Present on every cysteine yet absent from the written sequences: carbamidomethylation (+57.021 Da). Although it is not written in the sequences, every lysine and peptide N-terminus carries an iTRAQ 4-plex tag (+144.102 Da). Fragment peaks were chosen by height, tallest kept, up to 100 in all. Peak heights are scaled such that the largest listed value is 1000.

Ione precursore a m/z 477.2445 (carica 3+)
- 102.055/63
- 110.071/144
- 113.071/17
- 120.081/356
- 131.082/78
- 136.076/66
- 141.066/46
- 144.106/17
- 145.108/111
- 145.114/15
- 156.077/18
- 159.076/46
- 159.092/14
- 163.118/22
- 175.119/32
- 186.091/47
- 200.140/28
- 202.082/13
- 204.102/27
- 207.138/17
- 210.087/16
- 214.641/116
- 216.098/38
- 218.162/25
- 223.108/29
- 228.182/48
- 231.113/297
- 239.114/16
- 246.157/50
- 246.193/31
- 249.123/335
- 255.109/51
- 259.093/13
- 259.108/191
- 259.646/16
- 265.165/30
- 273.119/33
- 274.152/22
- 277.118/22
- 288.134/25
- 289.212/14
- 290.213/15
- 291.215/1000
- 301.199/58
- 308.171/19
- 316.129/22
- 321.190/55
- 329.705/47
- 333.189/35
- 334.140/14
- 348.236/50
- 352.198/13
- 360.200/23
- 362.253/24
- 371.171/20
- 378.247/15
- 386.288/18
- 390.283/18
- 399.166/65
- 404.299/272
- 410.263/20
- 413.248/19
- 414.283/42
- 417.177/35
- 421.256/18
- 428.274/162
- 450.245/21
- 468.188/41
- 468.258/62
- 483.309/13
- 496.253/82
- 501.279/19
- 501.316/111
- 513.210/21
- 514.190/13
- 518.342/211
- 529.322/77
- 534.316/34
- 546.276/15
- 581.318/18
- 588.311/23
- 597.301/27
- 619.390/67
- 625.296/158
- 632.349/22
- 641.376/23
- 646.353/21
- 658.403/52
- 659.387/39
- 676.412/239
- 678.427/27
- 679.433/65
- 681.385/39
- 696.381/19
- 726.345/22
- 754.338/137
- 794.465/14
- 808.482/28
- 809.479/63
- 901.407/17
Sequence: TSYEEFTHK
Confidence: confident
Modified residues: only the fixed ones | Formula: C59[13C]6H96N14[15N]2O20 | Precursor error: -0.8 ppm | Explained intensity: 42% | Backbone bonds with an ion: 8 of 8 | From protein: Pre-mRNA-processing-splicing factor 8 (Prpf8, Q99PV0) | Protein positions: 1202-1210 | Neutral mass: 1428.712 Da
Marked peaks:
y1	291.215
y2	428.274
y2^2	214.641
y3	529.322
y3^2	265.165
b1	246.157
b2	333.189
b3	496.253
b4	625.296
b5	754.338
b6	901.407
y2-H2O	410.263
a1	218.162
a3	468.258
a4	597.301
a5	726.345
Imm-E	102.055
Imm-H	110.071
Imm-F	120.081
Imm-Y	136.076
intact tag	145.108

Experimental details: The sample was obtained from Mus musculus. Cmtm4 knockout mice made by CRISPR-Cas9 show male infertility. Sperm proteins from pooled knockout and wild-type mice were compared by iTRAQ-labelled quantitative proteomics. Recorded for this sample: material: sperm; itraq mix: Cmtm4 knockout and wild type. Proteins were digested with trypsin. Acquired on Q Exactive.